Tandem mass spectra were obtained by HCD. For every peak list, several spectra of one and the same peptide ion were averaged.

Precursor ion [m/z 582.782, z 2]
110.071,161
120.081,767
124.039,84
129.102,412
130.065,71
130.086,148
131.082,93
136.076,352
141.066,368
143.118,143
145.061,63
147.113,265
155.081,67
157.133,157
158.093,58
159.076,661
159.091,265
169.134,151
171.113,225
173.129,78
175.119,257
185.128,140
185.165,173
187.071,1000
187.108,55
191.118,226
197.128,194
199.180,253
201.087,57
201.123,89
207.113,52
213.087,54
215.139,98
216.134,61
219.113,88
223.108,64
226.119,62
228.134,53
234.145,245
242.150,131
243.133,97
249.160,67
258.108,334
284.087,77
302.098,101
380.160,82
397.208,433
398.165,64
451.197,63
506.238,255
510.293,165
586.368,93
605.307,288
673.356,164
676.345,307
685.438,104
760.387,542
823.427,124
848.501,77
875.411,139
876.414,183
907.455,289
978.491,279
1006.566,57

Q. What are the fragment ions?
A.
120.081: F immonium
129.102: y1-H2O
130.086: y1-NH3
136.076: Y immonium
147.113: y1
159.076: a2
187.071: b2
191.118: int(AF-CO)
201.087: int(EA)
216.134: y2-H2O
219.113: int(AF)
234.145: y2
258.108: b3
380.160: int(FSY-H2O)
397.208: y3
398.165: int(FSY)
510.293: y4
673.356: y5
760.387: y6
907.455: y7
978.491: y8

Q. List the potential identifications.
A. GEAFSYIYSK [99%]

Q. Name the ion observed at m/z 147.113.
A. That's y1 at m/z 147.113, in other words the last residue (K), charge 1+.

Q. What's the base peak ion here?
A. m/z 187.071 is due to b2, that is, the first 2 residues (GE), charge 1+.

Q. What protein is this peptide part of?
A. (S)-ureidoglycine aminohydrolase (allE, P75713), residues 244 to 253.